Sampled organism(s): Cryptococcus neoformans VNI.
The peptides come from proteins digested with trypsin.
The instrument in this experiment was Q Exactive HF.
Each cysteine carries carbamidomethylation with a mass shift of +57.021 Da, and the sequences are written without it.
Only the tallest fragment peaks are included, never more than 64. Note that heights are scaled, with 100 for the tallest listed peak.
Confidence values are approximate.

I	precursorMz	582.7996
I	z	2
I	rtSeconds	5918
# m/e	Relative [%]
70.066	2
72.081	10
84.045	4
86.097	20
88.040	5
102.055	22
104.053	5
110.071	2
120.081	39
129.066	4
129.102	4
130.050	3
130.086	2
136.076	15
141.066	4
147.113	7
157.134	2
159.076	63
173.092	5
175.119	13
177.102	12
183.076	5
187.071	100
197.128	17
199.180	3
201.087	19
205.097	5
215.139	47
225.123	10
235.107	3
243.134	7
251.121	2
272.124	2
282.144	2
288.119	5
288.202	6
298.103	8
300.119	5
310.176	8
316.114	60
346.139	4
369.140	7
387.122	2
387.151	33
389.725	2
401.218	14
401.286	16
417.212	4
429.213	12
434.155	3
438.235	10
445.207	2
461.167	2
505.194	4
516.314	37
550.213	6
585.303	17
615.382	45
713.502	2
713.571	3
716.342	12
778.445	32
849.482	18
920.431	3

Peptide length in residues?
Peptide length = 10 residues.

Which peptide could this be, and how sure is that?
DAEAYVDLLR (99%)

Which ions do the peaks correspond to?
187.071	b(2)
159.076	a(2)
316.114	b(3)
615.382	y(5)
516.314	y(4)
387.151	b(4)
778.445	y(6)
102.055	Imm-E
86.097	Imm-L/I
201.087	internal AE
849.482	y(7)
401.286	y(3)
136.076	Imm-Y
175.119	y(1)
72.081	Imm-V
298.103	b(3)-H2O
369.140	b(4)-H2O
288.202	y(2)
550.213	b(5)
173.092	internal AE-CO
288.119	a(3)
183.076	internal AE-H2O
88.040	a(1)
84.045	Imm-E-H2O
235.107	internal AY
389.725	y(6)++
272.124	internal AEA
Further peaks fit a co-eluting peptide: EIGFMFGAYK (2+, m/z 581.78): y(1) 147.113, b(2) 243.134, y(2) 310.176, y(4) 438.235, y(5) 585.303, y(6) 716.342, y(8) 920.431